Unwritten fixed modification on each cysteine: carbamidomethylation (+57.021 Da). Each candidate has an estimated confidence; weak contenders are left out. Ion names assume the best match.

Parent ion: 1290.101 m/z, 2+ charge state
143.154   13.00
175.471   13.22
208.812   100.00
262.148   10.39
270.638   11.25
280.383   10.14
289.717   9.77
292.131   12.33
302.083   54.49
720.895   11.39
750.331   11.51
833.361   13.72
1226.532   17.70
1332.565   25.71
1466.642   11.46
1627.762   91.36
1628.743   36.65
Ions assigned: 262.148 y2 +SR; 1332.565 y13; 1627.762 y16 +PVV; 292.131 b2 +YQ; 750.331 b6; 833.361 b7-H2O
Sequence: YQTEDLTTPVVSGASQGSGEYFSR
How sure: tentative
Could also be: -

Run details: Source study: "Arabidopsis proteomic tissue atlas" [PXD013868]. Species of origin: Arabidopsis thaliana. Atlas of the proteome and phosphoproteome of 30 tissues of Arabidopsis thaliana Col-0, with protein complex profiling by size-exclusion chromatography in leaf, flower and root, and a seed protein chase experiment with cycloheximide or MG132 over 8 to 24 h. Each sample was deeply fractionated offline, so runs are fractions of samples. The peptides come from proteins digested with trypsin. Setup: Q Exactive HF, HCD.